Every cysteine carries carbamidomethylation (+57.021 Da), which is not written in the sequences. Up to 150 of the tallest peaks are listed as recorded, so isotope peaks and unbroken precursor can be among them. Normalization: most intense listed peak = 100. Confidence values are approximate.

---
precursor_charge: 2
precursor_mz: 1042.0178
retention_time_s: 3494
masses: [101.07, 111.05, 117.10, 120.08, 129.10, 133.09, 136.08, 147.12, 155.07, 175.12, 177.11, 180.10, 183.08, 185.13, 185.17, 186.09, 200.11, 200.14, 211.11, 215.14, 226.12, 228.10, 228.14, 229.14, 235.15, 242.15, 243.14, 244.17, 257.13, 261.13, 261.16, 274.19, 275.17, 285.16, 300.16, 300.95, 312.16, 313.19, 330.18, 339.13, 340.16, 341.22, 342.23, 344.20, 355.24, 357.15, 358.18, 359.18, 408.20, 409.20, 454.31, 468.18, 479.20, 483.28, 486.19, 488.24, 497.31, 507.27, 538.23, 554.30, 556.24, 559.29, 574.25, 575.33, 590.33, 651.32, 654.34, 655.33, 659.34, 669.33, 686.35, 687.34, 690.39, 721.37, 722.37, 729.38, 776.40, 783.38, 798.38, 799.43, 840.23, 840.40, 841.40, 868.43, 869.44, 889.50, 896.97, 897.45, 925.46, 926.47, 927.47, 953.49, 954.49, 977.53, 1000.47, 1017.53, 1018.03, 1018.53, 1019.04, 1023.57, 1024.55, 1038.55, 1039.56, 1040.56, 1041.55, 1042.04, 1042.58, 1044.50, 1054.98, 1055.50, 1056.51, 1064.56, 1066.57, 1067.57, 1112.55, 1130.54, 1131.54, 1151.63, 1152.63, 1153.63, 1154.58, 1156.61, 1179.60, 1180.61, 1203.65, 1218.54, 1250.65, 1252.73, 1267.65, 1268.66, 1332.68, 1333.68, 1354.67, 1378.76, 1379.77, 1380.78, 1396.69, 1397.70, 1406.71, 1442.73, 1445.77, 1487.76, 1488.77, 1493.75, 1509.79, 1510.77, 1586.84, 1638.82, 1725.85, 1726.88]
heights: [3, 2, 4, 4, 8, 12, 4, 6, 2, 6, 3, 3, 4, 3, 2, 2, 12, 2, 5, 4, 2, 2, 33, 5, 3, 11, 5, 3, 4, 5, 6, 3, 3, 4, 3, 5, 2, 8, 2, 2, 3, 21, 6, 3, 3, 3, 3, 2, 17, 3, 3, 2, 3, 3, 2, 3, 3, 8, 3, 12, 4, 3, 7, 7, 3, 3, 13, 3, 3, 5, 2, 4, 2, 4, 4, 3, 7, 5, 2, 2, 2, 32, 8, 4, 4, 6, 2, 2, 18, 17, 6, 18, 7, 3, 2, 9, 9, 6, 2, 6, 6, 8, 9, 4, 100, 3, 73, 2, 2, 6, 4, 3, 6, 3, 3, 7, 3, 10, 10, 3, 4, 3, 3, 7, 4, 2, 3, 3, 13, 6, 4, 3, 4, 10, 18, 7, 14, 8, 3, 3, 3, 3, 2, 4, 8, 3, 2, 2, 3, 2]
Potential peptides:
#1 AQGTSEIESNIIGEFVM[Oxidation]NK (99%)
Monoisotopic mass: 2081.9939 Da
Precursor error: +13.0 ppm
Explained intensity: 33%
Backbone bonds with an ion: 17 of 18
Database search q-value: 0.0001
Neutral mass: 2082.021 Da
Peak labels: 147.12 (y1) | 261.16 (y2) | 408.20 (y3) | 507.27 (y4) | 654.34 (y5) | 783.38 (y6) | 840.40 (y7) | 953.49 (y8) | 1066.57 (y9) | 1180.61 (y10) | 1267.65 (y11) | 1396.69 (y12) | 1509.79 (y13) | 1638.82 (y14) | 1725.85 (y15) | 200.11 (b2) | 257.13 (b3) | 358.18 (b4) | 574.25 (b6) | 687.34 (b7) | 1130.54 (b11) | 129.10 (y1-18) | 344.20 (y3-64) | 590.33 (y5-64) | 776.40 (y7-64) | 1203.65 (y11-64) | 183.08 (b2-17) | 340.16 (b4-18) | 556.24 (b6-18) | 669.33 (b7-18) | 798.38 (b8-18) | 1112.55 (b11-18) | 300.16 (int(IGE)) | 341.22 (int(NII)) | 101.07 (imm. Q) | 120.08 (imm. F) | 342.23 (int(NII)+i) | 409.20 (y3+i) | 655.33 (y5+i) | 841.40 (y7+i) | 954.49 (y8+i) | 1067.57 (y9+i) | 1131.54 (b11+i) | 1268.66 (y11+i) | 1397.70 (y12+i)

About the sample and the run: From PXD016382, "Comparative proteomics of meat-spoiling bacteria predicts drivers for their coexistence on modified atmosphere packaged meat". Sample details: material: bacterial cells; medium: meat simulation medium; time: exponential growth phase. Protease: trypsin. Mass spectrometer Q Exactive HF-X, fragmentation HCD.